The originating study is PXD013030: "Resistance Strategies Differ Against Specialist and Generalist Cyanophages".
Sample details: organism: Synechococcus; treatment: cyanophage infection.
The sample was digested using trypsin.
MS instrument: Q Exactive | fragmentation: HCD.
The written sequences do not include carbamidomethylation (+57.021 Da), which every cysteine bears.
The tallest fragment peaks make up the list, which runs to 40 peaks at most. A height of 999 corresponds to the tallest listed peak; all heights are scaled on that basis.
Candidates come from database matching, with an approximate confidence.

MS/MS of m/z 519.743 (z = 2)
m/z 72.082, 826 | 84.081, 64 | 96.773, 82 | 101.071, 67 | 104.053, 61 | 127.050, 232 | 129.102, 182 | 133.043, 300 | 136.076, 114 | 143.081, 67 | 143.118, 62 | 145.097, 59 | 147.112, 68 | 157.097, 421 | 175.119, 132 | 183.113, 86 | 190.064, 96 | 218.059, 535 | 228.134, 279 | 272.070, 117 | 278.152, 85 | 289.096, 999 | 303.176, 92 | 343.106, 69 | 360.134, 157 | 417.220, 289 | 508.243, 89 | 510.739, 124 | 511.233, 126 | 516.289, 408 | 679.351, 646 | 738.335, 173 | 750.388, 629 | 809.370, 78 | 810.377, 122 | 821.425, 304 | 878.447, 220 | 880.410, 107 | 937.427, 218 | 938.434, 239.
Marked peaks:
* 175.119 = y_1
* 303.176 = y_2
* 417.220 = y_3
* 516.289 = y_4
* 679.351 = y_5
* 750.388 = y_6
* 821.425 = y_7
* 878.447 = y_8
* 218.059 = b_2
* 289.096 = b_3
* 360.134 = b_4
* 133.043 = a_1
* 190.064 = a_2
* 510.739 = p-H2O²⁺
* 511.233 = p-NH3²⁺
* 143.081 = int AA
* 72.082 = imm V
* 101.071 = imm Q
* 136.076 = imm Y
Peptide matches:
#1 CGAAYVNQR 0.99
PTMs: only the fixed ones
Calculated monoisotopic mass: 1037.4713 Da
Intensity explained: 68%
Bond coverage: 8 of 8
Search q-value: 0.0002
Neutral mass: 1037.471 Da
Residues whose order the peaks leave open: none
Further peaks fit a co-eluting peptide: VGAATETEMK/2 at m/z 518.75, with y_1 147.112, b_2 157.097, b_3 228.134, y_2 278.152, y_4 508.243, y_6 738.335, y_7 809.370, y_8 880.410, y_9 937.427